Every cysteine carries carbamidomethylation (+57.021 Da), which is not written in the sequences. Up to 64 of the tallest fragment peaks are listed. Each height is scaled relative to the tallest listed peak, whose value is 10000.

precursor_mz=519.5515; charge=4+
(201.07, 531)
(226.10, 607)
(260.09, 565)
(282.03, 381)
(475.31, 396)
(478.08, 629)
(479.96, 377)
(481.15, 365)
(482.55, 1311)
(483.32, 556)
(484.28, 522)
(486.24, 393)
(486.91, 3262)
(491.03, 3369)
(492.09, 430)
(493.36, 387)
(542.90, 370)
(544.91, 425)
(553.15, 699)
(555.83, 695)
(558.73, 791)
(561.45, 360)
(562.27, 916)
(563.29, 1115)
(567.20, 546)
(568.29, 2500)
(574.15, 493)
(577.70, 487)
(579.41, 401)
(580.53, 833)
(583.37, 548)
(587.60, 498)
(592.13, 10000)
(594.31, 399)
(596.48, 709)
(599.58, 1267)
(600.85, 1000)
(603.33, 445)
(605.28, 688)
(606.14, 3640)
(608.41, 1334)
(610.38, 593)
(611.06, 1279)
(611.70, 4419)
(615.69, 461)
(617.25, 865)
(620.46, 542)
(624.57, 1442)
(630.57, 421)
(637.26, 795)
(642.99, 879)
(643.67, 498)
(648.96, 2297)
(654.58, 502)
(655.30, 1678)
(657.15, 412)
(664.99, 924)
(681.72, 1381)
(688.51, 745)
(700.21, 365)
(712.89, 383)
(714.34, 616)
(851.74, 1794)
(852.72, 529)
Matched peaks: 226.10 b2-H2O, 542.90 y9²⁺, 608.41 b10-H2O²⁺, 611.06 b15³⁺, 611.70 y15³⁺, 617.25 b10²⁺, 624.57 y10²⁺, 648.96 b16³⁺, 681.72 b11²⁺, 688.51 y11²⁺, 700.21 b6, 714.34 y6
Proposed sequence: DKTNQLKYIEKNVQKLL [99%]
Calculated monoisotopic mass: 2074.1786 Da; Share of listed intensity explained: 23%; Backbone bonds with an ion: 8 of 16; Protein match: Sporulation-specific protein 15 (spo15, Q10411); Location: 1071-1087; Organism: Schizosaccharomyces pombe; Observed mass: 2074.177 Da

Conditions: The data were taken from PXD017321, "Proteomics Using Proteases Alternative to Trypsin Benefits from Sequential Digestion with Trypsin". The biological source of the sample is Schizosaccharomyces pombe OY26. Sample details: strain: oy26; material: whole cell lysate; extract: in-gel digest with AspN. Proteins were cut into peptides with Asp-N. Acquisition: CID on LTQ Orbitrap Elite. The fragment scans are low resolution (about ±0.5 m/z).